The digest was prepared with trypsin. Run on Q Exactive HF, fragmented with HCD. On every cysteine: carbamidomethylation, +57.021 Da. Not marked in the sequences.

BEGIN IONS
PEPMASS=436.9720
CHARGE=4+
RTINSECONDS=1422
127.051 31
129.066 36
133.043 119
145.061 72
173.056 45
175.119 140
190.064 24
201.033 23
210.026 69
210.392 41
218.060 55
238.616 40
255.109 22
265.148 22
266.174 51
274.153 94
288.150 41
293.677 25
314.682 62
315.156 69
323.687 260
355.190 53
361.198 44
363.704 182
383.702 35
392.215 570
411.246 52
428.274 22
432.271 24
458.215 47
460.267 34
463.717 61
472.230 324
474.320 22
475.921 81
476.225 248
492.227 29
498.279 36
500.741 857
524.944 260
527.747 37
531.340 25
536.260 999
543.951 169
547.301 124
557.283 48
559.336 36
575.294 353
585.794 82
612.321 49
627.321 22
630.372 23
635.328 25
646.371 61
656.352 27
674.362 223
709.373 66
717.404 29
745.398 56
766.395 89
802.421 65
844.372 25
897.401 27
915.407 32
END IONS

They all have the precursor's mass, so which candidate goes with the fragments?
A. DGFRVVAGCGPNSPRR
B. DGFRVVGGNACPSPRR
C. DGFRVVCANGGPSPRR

The answer is DGFRVVAGCGPNSPRR, option A. Counting the matched b and y ions gives 21 for A, 14 for B and 15 for C.

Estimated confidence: very strong
Annotated peaks: 175.12 y1 | 428.27 y3 | 363.70 y6++ | 392.22 y7++ | 472.23 y8++ | 315.16 y8+++ | 500.74 y9++ | 536.26 y10++ | 585.79 y11++ | 635.33 y12++ | 475.92 y13+++ | 524.94 y14+++ | 543.95 y15+++ | 173.06 b2 | 476.23 b4 | 238.62 b4++ | 575.29 b5 | 288.15 b5++ | 674.36 b6 | 745.40 b7 | 802.42 b8 | 411.25 y3-NH3 | 498.28 y4-NH3 | 612.32 y5-NH3 | 709.37 y6-NH3 | 355.19 y6-NH3++ | 766.40 y7-NH3 | 383.70 y7-NH3++ | 463.72 y8-NH3++ | 492.23 y9-NH3++ | 527.75 y10-NH3++ | 458.22 b4-H2O | 557.28 b5-H2O | 656.35 b6-H2O | 145.06 a2 | 547.30 a5 | 646.37 a6 | 717.40 a7 | 129.07 internal AG | 190.06 internal GC-CO | 218.06 internal GC | 361.20 internal GFR | 460.27 internal GFRV | 133.04 immonium C(cam)